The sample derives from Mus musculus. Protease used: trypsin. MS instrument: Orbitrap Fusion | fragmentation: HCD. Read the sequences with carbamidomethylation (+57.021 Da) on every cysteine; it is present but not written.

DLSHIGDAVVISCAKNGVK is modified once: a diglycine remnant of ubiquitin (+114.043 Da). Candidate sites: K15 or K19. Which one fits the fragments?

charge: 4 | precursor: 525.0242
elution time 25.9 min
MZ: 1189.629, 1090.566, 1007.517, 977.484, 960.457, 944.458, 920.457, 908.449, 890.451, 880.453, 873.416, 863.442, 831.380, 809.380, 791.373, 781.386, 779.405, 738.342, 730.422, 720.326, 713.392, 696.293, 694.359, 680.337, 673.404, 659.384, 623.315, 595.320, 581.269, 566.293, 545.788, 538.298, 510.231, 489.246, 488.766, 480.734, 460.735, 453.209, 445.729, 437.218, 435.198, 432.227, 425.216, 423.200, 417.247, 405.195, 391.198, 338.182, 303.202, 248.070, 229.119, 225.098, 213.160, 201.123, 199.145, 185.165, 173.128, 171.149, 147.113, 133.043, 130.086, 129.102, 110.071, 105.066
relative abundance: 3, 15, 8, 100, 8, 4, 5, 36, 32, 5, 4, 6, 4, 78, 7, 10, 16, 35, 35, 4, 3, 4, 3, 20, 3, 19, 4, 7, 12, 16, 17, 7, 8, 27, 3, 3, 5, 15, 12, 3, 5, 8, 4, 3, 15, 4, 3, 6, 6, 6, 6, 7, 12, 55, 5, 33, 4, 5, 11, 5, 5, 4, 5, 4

The modification is placed on K15, which gives DLSHIGDAVVISCAK(gg)NGVK. Compatible with y1 at 147.113 and y3 at 303.202: K15. Not compatible: K19.

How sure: firm, 99%
Fragment matches:
m/z 977.484: y8
m/z 809.380: b8
m/z 201.123: a2
m/z 908.449: b9
m/z 730.422: y6
m/z 738.342: b7
m/z 185.165: VI-28 internal
m/z 890.451: y7
m/z 489.246: y8^2+
m/z 659.384: y5
m/z 545.788: y9^2+
m/z 566.293: b5
m/z 417.247: y4
m/z 453.209: b4
m/z 1090.566: y9
m/z 213.160: VI internal
m/z 445.729: y7^2+
m/z 147.113: y1
m/z 781.386: a8
m/z 1007.517: b10
m/z 960.457: y8-17
m/z 225.098: SH internal
m/z 538.298: a5
m/z 595.320: y10^2+
m/z 791.373: b8-18
m/z 248.070: SC internal
m/z 229.119: b2
m/z 338.182: LSH internal
m/z 303.202: y3
m/z 435.198: b4-18
m/z 880.453: a9
m/z 130.086: y1-17
m/z 171.149: VV-28 internal
m/z 133.043: imm. C(cam)
m/z 199.145: VV internal
m/z 110.071: imm. H
m/z 129.102: y1-18
m/z 405.195: b8^2+
m/z 720.326: b7-18
m/z 623.315: b6
m/z 425.216: a4
m/z 1189.629: y10
m/z 437.218: y7-17^2+
m/z 423.200: HIGD internal
m/z 480.734: y8-17^2+
m/z 713.392: y6-17